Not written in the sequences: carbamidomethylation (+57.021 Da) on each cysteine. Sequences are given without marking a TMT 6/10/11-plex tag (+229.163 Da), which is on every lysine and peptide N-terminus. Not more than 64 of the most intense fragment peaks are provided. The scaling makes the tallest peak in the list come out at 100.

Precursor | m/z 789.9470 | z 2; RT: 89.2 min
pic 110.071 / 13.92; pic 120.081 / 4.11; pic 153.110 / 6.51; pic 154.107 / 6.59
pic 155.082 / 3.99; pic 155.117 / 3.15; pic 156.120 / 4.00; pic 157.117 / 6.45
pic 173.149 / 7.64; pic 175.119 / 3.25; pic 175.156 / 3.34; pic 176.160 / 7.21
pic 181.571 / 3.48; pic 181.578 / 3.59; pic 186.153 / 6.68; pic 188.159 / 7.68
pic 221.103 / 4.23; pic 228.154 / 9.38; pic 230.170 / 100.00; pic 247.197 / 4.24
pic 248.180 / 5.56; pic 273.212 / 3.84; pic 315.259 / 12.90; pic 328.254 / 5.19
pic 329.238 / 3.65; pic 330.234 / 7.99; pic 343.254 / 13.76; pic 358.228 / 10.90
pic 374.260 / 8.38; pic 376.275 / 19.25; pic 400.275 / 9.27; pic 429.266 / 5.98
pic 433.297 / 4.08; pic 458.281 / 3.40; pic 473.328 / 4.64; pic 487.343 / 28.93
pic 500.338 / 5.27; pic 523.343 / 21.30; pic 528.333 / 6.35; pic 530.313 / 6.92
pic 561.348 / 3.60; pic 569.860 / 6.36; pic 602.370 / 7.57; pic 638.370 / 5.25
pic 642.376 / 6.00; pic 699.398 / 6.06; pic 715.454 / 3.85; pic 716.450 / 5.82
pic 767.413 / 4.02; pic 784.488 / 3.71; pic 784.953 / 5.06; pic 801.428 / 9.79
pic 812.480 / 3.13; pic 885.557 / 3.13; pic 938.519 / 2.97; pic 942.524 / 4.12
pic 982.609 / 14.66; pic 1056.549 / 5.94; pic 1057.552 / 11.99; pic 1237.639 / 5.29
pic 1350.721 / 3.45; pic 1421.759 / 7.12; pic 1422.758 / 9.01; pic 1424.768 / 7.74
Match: LGQNGIEDFK - near certain
Mass error: -1.6 ppm
Intensity explained: 42%
Bond coverage: 9 of 9
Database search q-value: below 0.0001
Marked peaks:
120.081  imm. F
230.170  whole tag
315.259  a1
343.254  b1
376.275  y1
400.275  b2
500.338  a3
523.343  y2
528.333  b3
638.370  y3
642.376  b4
699.398  b5
767.413  y4
784.488  a6
812.480  b6
1056.549  b8

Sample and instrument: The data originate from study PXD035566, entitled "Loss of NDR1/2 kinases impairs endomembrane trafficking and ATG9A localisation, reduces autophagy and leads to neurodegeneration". organism=Mus musculus. The study asks how loss of the kinases NDR1 and NDR2 in neurons affects brain proteostasis, endocytosis and autophagy. Hippocampi from five neuron-specific Ndr1/2 double knockout mice and five control littermates at postnatal day 20 were TMT 10-plex labelled and analysed for total proteome and phosphoproteome. Only two runs are deposited: one high-pH fraction of the total proteome acquired with two fragmentation methods. Conditions of this sample: strain: C57BL/6J background; material: hippocampus; time: postnatal day 20; extract: total proteome (phospho-enrichment flow-through), high-pH reversed-phase fraction; tmt mix: 5 control and 5 Ndr1/2 double knockout hippocampi; fraction: high-pH fraction 4. enzyme=trypsin. The fragmentation method was HCD, and the measurements were made on Orbitrap Eclipse.